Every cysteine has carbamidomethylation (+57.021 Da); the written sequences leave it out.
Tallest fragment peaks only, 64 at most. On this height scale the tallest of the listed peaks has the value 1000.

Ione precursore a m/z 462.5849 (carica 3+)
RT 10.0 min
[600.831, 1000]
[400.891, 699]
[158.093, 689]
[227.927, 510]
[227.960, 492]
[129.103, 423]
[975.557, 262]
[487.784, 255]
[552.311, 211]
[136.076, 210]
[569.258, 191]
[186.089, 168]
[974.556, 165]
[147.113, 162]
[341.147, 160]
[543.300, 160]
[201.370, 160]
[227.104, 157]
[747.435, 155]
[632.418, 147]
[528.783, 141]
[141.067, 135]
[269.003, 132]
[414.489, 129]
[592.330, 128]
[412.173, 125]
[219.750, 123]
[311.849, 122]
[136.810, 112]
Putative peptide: NAPENLDKQTKK
Assignment confidence: confident, 99%
Alternative assignments: none close
Calculated mass: 1384.7310 Da; Intensity explained: 65%; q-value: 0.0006; Taxon: Heterocephalus glaber; Precursor neutral mass: 1384.733 Da; Order taken from the database: N1-A2, N5-L6, K8-K11
Fragment ions: 129.103 = y1-H2O, 147.113 = y1, 158.093 = a2, 186.089 = b2, 227.104 = internal PE, 341.147 = internal PEN, 400.891 = y10^3+, 487.784 = y8^2+, 543.300 = y9-H2O^2+, 552.311 = y9^2+, 569.258 = internal PENLD, 592.330 = y10-NH3^2+, 600.831 = y10^2+, 632.418 = y5, 747.435 = y6, 974.556 = y8

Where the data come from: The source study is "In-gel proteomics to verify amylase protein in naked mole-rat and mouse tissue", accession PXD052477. Species listed for the study: Mus musculus and Heterocephalus glaber. Sample conditions: extract: in-gel tryptic digest. Digestion protease: trypsin. These are HCD spectra acquired on Orbitrap Exploris 480.